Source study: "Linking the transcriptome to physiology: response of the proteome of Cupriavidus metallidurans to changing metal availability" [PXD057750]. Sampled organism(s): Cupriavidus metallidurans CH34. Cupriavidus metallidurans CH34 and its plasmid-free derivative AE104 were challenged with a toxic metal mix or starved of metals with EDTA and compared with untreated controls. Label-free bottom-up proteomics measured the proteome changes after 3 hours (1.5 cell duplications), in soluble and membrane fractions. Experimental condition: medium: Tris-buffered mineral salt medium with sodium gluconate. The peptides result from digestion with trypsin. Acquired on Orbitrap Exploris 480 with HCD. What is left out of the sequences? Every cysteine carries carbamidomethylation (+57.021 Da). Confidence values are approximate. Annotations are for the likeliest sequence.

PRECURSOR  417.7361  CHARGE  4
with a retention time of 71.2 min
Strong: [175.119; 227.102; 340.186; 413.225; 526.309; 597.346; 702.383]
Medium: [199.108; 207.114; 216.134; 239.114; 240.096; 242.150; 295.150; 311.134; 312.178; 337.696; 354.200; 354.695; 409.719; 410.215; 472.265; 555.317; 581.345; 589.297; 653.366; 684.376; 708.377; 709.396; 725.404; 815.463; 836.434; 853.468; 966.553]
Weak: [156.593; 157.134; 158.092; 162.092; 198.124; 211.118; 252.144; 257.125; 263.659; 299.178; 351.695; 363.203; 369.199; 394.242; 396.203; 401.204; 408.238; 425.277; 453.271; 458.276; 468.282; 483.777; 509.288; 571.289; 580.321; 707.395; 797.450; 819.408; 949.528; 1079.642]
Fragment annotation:
y1: 175.12
y2: 312.18
y2^2: 156.59
y3: 413.23
y3^2: 207.11
y4: 526.31
y4^2: 263.66
y5: 597.35
y5^2: 299.18
y6: 725.40
y7: 853.47
y8: 966.55
y8^2: 483.78
y11^2: 653.37
b3: 363.20
b5: 589.30
b5^2: 295.15
b6: 702.38
b6^2: 351.70
b7: 815.46
b7^2: 408.24
b8^2: 472.27
y1-NH3: 158.09
y4-NH3: 509.29
y5-NH3: 580.32
y6-H2O: 707.40
y6-NH3: 708.38
y6-H2O^2: 354.20
y6-NH3^2: 354.70
y7-NH3: 836.43
y8-NH3: 949.53
b5-H2O: 571.29
b6-H2O: 684.38
b7-H2O: 797.45
SK-H2O internal: 198.12
PE-CO internal: 199.11
TH-CO internal: 211.12
SK internal: 216.13
PE internal: 227.10
TH internal: 239.11
LQ internal: 242.15
QQ internal: 257.13
PEL internal: 340.19
PELL internal: 453.27
KPEL internal: 468.28
Leading candidate: FSKPELLQQALTHR
Estimated probability: 99%
Calculated mass: 1666.9155 Da
Precursor error: -0.1 ppm
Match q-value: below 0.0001
Taxon: Cupriavidus metallidurans
Precursor neutral mass: 1666.915 Da